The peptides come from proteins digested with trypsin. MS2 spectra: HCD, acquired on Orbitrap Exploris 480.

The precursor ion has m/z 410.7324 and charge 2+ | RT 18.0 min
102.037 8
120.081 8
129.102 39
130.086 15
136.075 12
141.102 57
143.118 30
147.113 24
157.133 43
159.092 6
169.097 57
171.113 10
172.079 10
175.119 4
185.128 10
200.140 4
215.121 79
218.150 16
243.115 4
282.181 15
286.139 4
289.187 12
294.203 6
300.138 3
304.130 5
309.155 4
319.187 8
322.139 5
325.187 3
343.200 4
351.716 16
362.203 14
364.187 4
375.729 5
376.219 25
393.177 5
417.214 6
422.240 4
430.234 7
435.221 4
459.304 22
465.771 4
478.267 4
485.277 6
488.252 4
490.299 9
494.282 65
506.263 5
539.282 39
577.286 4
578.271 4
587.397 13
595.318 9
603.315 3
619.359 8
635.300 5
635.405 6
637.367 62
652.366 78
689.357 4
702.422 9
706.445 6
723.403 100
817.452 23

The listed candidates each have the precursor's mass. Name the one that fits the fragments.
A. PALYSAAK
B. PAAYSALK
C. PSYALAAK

Answer: A (PALYSAAK). Ion types: b and y; matched: 11 for A, 5 for B and 6 for C.

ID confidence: 99%
Fragment matches:
y1-H2O+: 129.102
y1-NH3+: 130.086
imm. Y: 136.075
a2+: 141.102
y1+: 147.113
int(AL-CO): 157.133
b2+: 169.097
int(AL): 185.128
y2-H2O+: 200.140
y2+: 218.150
b3+: 282.181
y3+: 289.187
int(YSA-H2O): 304.130
int(YSA): 322.139
y7++: 362.203
int(LYS): 364.187
y4+: 376.219
int(YSAA): 393.177
int(ALYS): 435.221
y5+: 539.282
b6+: 603.315
y6+: 652.366
y7+: 723.403